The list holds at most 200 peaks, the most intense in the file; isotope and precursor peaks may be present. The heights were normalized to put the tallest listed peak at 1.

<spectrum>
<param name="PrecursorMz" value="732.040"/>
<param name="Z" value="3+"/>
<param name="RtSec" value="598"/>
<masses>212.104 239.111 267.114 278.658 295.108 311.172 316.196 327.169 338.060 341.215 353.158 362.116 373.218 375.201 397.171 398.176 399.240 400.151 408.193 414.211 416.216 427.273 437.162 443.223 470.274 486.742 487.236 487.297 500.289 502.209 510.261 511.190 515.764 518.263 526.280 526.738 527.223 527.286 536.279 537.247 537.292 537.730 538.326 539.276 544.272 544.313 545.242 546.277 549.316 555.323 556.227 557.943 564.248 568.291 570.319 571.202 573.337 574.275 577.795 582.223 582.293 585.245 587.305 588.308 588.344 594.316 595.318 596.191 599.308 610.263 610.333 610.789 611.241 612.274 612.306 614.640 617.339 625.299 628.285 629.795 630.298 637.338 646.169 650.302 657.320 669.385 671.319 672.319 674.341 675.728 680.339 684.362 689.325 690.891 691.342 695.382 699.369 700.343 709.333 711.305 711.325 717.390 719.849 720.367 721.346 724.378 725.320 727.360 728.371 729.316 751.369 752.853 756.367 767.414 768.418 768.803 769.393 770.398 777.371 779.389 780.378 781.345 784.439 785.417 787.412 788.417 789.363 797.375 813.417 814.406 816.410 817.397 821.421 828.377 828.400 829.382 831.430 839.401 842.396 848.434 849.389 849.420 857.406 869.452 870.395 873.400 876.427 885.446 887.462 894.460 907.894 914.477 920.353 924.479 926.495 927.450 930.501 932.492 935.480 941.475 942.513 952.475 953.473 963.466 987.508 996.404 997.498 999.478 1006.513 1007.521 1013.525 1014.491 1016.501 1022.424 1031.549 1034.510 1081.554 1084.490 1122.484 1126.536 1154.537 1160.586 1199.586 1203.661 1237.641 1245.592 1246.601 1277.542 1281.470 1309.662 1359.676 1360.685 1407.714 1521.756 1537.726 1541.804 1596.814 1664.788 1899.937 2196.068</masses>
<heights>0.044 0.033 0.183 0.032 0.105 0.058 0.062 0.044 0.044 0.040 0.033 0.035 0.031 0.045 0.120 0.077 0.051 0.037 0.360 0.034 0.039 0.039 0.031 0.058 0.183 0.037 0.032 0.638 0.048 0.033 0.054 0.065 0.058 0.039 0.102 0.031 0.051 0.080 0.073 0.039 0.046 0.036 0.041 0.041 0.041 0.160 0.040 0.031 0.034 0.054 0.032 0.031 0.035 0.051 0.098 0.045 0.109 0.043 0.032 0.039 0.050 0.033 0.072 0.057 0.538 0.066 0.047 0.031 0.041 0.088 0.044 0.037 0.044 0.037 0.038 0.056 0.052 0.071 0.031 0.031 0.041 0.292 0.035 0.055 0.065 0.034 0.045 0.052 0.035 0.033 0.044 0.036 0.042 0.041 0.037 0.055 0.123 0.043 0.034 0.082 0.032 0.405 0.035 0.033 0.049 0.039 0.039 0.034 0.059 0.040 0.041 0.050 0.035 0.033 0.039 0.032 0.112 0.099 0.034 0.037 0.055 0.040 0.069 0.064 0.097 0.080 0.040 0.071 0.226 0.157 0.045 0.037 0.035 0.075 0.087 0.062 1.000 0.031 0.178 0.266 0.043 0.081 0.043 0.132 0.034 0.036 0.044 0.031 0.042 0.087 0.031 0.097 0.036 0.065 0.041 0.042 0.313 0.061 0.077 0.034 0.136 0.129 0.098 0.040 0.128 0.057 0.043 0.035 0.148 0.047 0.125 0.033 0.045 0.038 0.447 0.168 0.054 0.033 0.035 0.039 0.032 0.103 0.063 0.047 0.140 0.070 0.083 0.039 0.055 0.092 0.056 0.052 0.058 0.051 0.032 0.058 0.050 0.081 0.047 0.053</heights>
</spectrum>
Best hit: M(+15.99)FLKTPNWETVNETPKSR
Match confidence: 0.99
Modified residues: oxidation on M1
Chemical formula: C97H152N26O30S
Calculated mass: 2193.0888 Da
Explained intensity: 41%
Measured neutral mass: 2193.098 Da
Order not shown by the fragments: M1-F2, P6-N7, P15-R18
Fragment assignments: int PN (212.10), a2+ (267.11), b2+ (295.11), y3-NH3+ (373.22), b3+ (408.19), y7++ (416.22), y4-NH3+ (470.27), y4+ (487.30), int PNWE (527.22), b4+ (536.28), b5-CH4SO+ (573.34), y5+ (588.34), b5+ (637.34), y6-H2O+ (699.37), y6+ (717.39), y13++ (779.39), y7-H2O+ (813.42), y7-NH3+ (814.41), y7+ (831.43), b7+ (848.43), y15-NH3++ (885.45), y8+ (930.50), a8+ (1006.51), a8+ iso1 (1007.52), y9-H2O+ (1013.53), b8-H2O+ (1016.50), y9+ (1031.55), b8+ (1034.51), y10+ (1160.59), b10-H2O+ (1246.60)

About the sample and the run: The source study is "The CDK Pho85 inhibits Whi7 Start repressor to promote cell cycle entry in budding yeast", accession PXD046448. Source organism: Saccharomyces cerevisiae. Phosphoproteomics of budding yeast comparing wild-type and pho85 deletion cells expressing GAL1-driven WHI7-HA induced with beta-estradiol. Whi7 was immunoprecipitated and phosphopeptides were enriched to find Pho85-dependent phosphorylation. Sample conditions: genotype: wild type; method: TiO2 phospho enrichment, timsTOF Flex ddaPASEF. Digest: trypsin.